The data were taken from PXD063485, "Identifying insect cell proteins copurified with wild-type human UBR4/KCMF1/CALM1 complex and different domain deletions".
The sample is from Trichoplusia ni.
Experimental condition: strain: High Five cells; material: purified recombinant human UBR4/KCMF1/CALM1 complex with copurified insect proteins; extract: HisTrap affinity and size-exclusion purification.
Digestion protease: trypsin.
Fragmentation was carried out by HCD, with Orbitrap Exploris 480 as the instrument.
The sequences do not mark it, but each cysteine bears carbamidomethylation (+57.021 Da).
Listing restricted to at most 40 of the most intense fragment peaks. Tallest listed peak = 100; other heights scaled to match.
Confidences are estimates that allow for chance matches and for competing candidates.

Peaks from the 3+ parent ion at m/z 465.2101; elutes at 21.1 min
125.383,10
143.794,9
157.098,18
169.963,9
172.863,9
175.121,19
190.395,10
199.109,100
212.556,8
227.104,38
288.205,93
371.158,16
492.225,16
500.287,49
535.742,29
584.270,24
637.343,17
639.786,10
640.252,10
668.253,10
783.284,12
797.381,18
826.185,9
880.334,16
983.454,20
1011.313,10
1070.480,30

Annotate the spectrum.
175.121 → y1 +R
288.205 → y2 +L
500.287 → y4 +PD
637.343 → y5 +H
797.381 → y6 +C
983.454 → y8 +GE
492.225 → y8^2
1070.480 → y9 +S
535.742 → y9^2
584.270 → y10^2 +P
227.104 → b2 +PE
639.786 → y11-18^2
199.109 → a2
371.158 → internal EPSG
668.253 → internal PSGECH

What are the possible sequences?
PEPSGECHPDLR, probability 0.99

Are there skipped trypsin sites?
No site was missed.

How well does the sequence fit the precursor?
The calculated value is m/z 465.2103, and the resulting error is -0.5 ppm.

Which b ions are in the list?
b2.

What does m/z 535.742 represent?
Ion: y9^2. m/z: 535.742. Corresponds to the last 9 residues (SGECHPDLR), charge 2+.